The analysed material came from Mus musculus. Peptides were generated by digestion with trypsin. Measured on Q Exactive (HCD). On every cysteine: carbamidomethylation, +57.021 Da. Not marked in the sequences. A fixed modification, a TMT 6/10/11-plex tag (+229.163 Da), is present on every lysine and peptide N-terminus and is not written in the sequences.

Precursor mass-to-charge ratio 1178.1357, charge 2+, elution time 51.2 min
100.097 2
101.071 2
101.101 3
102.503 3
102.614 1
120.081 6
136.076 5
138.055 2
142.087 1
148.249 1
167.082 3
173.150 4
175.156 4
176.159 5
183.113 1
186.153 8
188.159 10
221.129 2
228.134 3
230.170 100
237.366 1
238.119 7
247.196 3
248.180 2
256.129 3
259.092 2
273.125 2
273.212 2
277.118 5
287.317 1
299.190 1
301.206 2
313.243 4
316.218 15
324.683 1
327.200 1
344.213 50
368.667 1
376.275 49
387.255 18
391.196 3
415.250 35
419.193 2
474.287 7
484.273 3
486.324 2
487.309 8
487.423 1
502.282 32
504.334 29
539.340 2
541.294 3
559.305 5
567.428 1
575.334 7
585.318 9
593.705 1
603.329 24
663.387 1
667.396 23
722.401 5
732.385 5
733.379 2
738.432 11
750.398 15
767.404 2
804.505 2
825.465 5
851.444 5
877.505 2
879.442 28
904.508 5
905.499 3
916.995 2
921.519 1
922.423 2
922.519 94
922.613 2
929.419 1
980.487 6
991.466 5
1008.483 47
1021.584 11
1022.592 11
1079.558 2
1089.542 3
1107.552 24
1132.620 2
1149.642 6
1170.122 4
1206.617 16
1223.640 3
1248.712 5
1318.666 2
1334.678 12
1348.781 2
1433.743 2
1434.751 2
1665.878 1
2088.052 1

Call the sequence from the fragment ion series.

Precursor neutral mass is 2354.257 Da (m/z 1178.1357, charge state 2+).

y series, C-terminal end first, starting from the mass of water plus a proton (19.018):
y1 376.275: +357.257 = K(+229.16)
y2 504.334: +128.059 = Q
y3 667.396: +163.062 = Y
y4 738.432: +71.036 = A
y5 825.465: +87.033 = S
y6 922.519: +97.054 = P
y7 1021.584: +99.065 = V
y8 1149.642: +128.058 = Q
y9 1248.712: +99.070 = V
Beyond the last y ion, up to the whole peptide (MH+): 1106.55 = a stretch of undetermined residues

Beginning at a proton (1.007), read the b ions from the N-terminus:
b1 344.213: +343.206 = N with the terminal +229.16
b2 415.250: +71.037 = A
b3 502.282: +87.032 = S
b4 603.329: +101.047 = T
b5 750.398: +147.069 = F
b6 879.442: +129.044 = E
b7 1008.483: +129.041 = E
b8 1107.552: +99.069 = V
b9 1206.617: +99.065 = V
b10 1334.678: +128.061 = Q
b11 1433.743: +99.065 = V

The spectrum matches NASTFEEVVQVPSAYQK, whose calculated mass is 2354.252 Da.

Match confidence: confident
Fragment ions:
m/z 101.071: imm Q
m/z 120.081: imm F
m/z 136.076: imm Y
m/z 228.134: internal VQ
m/z 230.170: cleaved tag
m/z 238.119: internal PSA-H2O
m/z 256.129: internal PSA
m/z 259.092: internal EE
m/z 277.118: internal FE
m/z 316.218: a1
m/z 327.200: internal VVQ
m/z 344.213: b1
m/z 376.275: y1
m/z 387.255: a2
m/z 415.250: b2
m/z 419.193: internal PSAY
m/z 474.287: a3
m/z 484.273: b3-H2O
m/z 486.324: y2-H2O
m/z 487.309: y2-NH3
m/z 502.282: b3
m/z 504.334: y2
m/z 575.334: a4
m/z 585.318: b4-H2O
m/z 603.329: b4
m/z 667.396: y3
m/z 722.401: a5
m/z 732.385: b5-H2O
m/z 738.432: y4
m/z 750.398: b5
m/z 825.465: y5
m/z 851.444: a6
m/z 879.442: b6
m/z 904.508: y6-H2O
m/z 905.499: y6-NH3
m/z 922.519: y6
m/z 980.487: a7
m/z 1008.483: b7
m/z 1021.584: y7
m/z 1022.592: y7 isotope
m/z 1079.558: a8
m/z 1089.542: b8-H2O
m/z 1107.552: b8
m/z 1132.620: y8-NH3
m/z 1149.642: y8
m/z 1206.617: b9
m/z 1248.712: y9
m/z 1334.678: b10
m/z 1433.743: b11
m/z 1434.751: b11 isotope